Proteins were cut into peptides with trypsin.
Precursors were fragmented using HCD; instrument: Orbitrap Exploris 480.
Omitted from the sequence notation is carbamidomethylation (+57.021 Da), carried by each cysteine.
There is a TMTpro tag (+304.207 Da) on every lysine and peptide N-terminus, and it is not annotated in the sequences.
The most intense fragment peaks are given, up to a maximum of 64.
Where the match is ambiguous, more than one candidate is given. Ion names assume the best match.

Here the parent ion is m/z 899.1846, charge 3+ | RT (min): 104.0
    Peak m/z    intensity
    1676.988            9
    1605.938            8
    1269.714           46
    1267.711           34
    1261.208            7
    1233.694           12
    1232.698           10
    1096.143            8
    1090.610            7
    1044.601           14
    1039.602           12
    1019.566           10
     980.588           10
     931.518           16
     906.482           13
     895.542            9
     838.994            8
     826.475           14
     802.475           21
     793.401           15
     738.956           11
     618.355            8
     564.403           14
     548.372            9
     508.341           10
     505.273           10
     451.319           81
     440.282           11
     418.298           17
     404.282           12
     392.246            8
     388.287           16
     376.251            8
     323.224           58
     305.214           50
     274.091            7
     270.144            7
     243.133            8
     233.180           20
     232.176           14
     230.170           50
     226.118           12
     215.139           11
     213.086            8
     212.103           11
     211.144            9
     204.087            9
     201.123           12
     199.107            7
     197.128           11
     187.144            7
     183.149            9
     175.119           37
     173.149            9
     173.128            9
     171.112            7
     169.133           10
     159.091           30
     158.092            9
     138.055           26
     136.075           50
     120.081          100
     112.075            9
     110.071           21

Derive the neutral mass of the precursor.
2694.532 Da, where the mass equals 3 times (m/z − 1.00728).

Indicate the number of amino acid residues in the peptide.
Residues: 20.

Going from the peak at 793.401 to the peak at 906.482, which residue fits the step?
It works out to 113.081, which fits leucine or isoleucine (L/I) (residue mass 113.084).

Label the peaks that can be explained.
{"y1": 175.119, "y4": 505.273, "y5": 618.355, "y7": 802.475, "y8": 931.518, "y9": 1044.601, "y10²⁺": 738.956, "y11": 1605.938, "y12": 1676.988, "y12²⁺": 838.994, "y13²⁺": 895.542, "y15²⁺": 980.588, "b1": 392.246, "b6": 793.401, "b7": 906.482, "b8": 1019.566, "b9": 1090.610, "b11²⁺": 826.475, "b15²⁺": 1039.602, "b16²⁺": 1096.143, "b19²⁺": 1261.208, "y1-NH3": 158.092, "whole tag": 305.214}

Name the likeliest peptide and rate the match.
1) SGGTEGLLAEKLEALITQTR (prob. 0.99)